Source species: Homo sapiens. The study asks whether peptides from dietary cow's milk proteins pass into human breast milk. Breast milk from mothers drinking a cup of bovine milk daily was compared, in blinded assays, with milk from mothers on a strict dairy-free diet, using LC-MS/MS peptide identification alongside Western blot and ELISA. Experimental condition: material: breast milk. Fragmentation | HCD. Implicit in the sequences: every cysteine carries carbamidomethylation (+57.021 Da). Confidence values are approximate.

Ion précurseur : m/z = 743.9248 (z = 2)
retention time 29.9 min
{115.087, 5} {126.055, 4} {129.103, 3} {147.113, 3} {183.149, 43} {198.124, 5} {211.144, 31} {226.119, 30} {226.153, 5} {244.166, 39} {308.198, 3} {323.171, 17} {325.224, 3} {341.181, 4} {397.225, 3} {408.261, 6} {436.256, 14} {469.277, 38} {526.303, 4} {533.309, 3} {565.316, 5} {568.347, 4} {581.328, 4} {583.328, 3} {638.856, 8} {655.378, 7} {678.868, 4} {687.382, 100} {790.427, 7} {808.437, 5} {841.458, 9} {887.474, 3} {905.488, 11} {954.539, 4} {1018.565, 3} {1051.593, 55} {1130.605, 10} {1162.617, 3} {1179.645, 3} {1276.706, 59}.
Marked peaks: [(147.11, "y1 +K"), (244.17, "y2 +P"), (469.28, "y4 +PQ"), (568.35, "y5 +V"), (655.38, "y6 +S"), (841.46, "y7 +W"), (954.54, "y8 +L"), (1051.59, "y9 +P"), (526.30, "y9++"), (1179.65, "y10 +Q"), (1276.71, "y11 +P"), (638.86, "y11++"), (687.38, "y12++ +P"), (211.14, "b2 +LP"), (308.20, "b3 +P"), (436.26, "b4 +Q"), (533.31, "b5 +P"), (1018.57, "b9"), (129.10, "y1-H2O"), (226.15, "y2-H2O"), (1162.62, "y10-NH3"), (581.33, "y10-H2O++"), (678.87, "y12-NH3++"), (183.15, "a2"), (408.26, "a4"), (198.12, "internal-PQ-CO"), (226.12, "internal-PQ"), (323.17, "internal-PPQ"), (397.23, "internal-PLW"), (583.33, "internal-PLWSV")]
Interpretation: LPPQPLWSVPQPK
Est. probability: 99%
Other contenders: none found
Calculated monoisotopic mass: 1485.8344 Da
Share of listed intensity explained: 90%